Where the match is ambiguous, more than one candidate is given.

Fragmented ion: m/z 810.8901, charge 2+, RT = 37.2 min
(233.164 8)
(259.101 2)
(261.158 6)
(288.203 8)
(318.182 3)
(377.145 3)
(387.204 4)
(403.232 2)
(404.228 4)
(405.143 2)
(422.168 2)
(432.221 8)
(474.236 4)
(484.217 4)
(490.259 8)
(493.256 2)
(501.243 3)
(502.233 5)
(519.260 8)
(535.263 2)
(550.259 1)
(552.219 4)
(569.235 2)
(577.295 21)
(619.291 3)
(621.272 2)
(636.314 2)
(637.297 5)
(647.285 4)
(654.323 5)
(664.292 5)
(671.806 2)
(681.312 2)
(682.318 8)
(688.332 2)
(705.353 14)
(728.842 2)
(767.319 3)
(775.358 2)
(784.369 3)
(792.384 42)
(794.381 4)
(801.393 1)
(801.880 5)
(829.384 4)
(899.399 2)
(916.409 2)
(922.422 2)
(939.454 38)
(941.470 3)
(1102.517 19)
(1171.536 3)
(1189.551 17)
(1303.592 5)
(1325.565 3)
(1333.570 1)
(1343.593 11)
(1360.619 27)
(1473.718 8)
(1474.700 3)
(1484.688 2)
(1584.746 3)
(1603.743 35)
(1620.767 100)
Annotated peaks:
* 288.203 = y2
* 403.232 = y3
* 490.259 = y4
* 577.295 = y5
* 705.353 = y6
* 792.384 = y7
* 939.454 = y8
* 1102.517 = y9
* 1189.551 = y10
* 1303.592 = y11
* 1360.619 = y12
* 1473.718 = y13
* 261.158 = b2
* 318.182 = b3
* 432.221 = b4
* 519.260 = b5
* 682.318 = b6
* 829.384 = b7
* 916.409 = b8
* 1333.570 = b12
* 688.332 = y6-NH3
* 775.358 = y7-NH3
* 922.422 = y8-NH3
* 1171.536 = y10-H2O
* 1343.593 = y12-NH3
* 671.806 = y12-H2O++
* 728.842 = y13-NH3++
* 501.243 = b5-H2O
* 502.233 = b5-NH3
* 899.399 = b8-NH3
* 233.164 = a2
* 404.228 = a4
* 654.323 = a6
* 801.393 = a7
* 801.880 = prec-H2O++
* 1620.767 = prec
* 422.168 = GNSY internal
Proposed sequence: FLGNSYFSQSSDLR, 0.99
Modifications: none; Chemical formula: C72H105N19O24; Calculated monoisotopic mass: 1619.7580 Da; Mass error: +4.7 ppm; Intensity explained: 79%; Cleavages seen: 12 of 13; Protein's organism: Flavobacterium johnsoniae; Order not fixed by the main ion series: L13-R14

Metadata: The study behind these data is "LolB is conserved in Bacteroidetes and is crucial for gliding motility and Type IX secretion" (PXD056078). Origin (species): Flavobacterium johnsoniae. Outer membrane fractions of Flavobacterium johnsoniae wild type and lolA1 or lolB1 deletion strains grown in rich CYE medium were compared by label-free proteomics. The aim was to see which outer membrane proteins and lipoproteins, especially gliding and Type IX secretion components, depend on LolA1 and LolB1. Digested with trypsin. For these measurements the instrument was timsTOF Pro.